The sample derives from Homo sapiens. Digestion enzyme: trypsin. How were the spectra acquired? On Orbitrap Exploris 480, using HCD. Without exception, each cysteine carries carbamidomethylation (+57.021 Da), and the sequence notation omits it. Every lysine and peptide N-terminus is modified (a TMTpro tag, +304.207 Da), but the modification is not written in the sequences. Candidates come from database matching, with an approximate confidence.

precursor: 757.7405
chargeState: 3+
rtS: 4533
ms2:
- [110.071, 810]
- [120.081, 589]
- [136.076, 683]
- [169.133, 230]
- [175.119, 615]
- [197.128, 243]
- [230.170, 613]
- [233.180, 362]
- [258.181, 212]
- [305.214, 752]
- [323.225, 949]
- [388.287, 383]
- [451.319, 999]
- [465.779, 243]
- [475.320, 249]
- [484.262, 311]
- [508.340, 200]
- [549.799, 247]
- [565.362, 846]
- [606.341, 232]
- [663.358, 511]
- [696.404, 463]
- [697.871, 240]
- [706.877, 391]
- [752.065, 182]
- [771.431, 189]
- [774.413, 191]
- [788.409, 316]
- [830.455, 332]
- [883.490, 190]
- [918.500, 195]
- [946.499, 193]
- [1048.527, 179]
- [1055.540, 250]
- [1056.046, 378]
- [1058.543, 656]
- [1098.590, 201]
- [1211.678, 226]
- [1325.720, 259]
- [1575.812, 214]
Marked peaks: [(120.081, "Imm-F"), (136.076, "Imm-Y"), (305.214, "cleaved tag"), (451.319, "y1"), (549.799, "b6 2+"), (565.362, "y2"), (606.341, "b7 2+"), (663.358, "b8 2+"), (696.404, "y3"), (697.871, "b9-H2O 2+"), (706.877, "b9 2+"), (752.065, "prec-NH3 3+"), (771.431, "b4-NH3"), (788.409, "b10 2+"), (918.500, "b5-NH3"), (946.499, "y5"), (1098.590, "b6"), (1211.678, "b7"), (1325.720, "b8"), (1575.812, "b10")]
Possible sequences:
- TRPEFYLNSYMNK (confidence 0.99)
Modified residues: only the fixed ones
Molecular formula: C91[13C]14H161N21[15N]4O28S
Precursor error: -0.8 ppm
Bonds covered: 7 of 12
Source protein: Collagen alpha-3(VI) chain (COL6A3, P12111)
Residues whose order the peaks leave open: T1-Y6